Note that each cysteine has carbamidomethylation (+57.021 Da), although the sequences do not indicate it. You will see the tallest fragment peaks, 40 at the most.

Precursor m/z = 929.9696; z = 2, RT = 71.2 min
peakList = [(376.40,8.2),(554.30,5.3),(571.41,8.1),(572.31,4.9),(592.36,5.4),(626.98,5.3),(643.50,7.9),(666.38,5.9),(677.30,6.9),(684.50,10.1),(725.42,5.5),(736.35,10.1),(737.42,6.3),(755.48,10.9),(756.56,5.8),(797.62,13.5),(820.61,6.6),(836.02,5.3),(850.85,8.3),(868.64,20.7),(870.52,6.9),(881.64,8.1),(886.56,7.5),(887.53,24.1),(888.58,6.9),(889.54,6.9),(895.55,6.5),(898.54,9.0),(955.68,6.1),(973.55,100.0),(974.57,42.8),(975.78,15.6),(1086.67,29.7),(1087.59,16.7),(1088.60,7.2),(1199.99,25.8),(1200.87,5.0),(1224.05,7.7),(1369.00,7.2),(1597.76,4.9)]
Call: ASLTTDALLGPAAWDNSR
How sure: high, 90%
Could also be: none found
Error: +1.4 ppm; Explained intensity: 69%; Order taken from the database: A1-S2, L3-A7, G10-A13, S17-R18
Fragment ions: y3 (376.40), b6-H2O (571.41), y12-H2O++ (626.98), b7-NH3 (643.50), y5 (677.30), y13-H2O++ (684.50), b8-H2O (755.48), b8-H2O M+1 (756.56), y16++ (850.85), b9-H2O (868.64), b9 (886.56), y8-H2O (898.54), y9-H2O (955.68), y9 (973.55), y9 M+1 (974.57), y10 (1086.67), y10 M+1 (1087.59), y11 (1199.99), y11 M+1 (1200.87), b14 (1369.00), b16 (1597.76)

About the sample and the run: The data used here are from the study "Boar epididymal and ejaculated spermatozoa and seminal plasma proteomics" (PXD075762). The sample comes from Sus scrofa domesticus. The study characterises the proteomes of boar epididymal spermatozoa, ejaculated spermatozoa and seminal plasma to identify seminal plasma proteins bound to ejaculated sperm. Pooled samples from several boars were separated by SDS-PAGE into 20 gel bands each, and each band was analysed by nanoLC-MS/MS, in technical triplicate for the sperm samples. Recorded for this sample: strain: Pietrain; material: epididymal spermatozoa; health: mature fertile; fraction: gel band 18; extract: SDS extraction, SDS-PAGE in-gel tryptic digest. Proteolysis: trypsin. Fragmentation by CID; spectra measured on LTQ Orbitrap Velos. Fragments were measured at unit resolution, so match them within 0.5 m/z.